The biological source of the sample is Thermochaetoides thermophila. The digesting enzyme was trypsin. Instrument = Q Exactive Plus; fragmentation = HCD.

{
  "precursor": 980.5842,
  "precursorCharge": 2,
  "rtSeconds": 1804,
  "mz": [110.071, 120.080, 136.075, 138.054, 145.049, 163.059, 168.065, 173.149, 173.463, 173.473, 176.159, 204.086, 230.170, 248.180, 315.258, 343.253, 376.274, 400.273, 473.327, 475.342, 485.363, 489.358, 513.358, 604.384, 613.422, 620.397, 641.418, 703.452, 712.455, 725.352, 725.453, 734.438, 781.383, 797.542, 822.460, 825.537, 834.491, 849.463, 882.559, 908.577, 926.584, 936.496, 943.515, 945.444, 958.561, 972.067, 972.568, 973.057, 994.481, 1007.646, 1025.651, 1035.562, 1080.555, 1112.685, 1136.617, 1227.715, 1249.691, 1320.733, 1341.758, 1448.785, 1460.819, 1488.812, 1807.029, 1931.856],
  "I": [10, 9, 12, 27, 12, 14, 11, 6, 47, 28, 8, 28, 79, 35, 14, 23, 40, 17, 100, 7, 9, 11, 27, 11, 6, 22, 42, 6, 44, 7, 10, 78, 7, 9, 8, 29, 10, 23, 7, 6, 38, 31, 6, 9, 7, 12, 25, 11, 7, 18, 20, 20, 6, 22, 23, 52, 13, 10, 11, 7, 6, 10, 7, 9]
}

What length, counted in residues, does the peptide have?
14 amino acid residues.

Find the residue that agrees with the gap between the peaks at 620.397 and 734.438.
With a residue mass of 114.043, asparagine (N) matches the gap of 114.041.

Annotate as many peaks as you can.
ion	m/z
imm(F)	120.080
intact tag	230.170
a1	315.258
b1	343.253
y1	376.274
b2	400.273
y2	473.327
a3	485.363
b3	513.358
a4	613.422
y3	620.397
b4	641.418
b5	712.455
y4	734.438
a6	797.542
b6	825.537
b7-H2O	908.577
b7	926.584
precursor-NH3++	972.067
precursor-NH3++ iso1	972.568
b8-H2O	1007.646
b8	1025.651
b9	1112.685

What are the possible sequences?
(+229.16)-LGLQALTVSNNFPK(+229.16)
Assignment confidence: 99%

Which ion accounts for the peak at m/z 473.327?
You are looking at y2 at m/z 473.327, which corresponds to the last 2 residues (PK), charge 1+.

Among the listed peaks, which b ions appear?
b1, b2, b3, b4, b5, b6, b7, b8 and b9.

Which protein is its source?
Proteasome subunit beta (CTHT_0054190, G0SBN3, Chaetomium thermophilum), residues 29 to 42.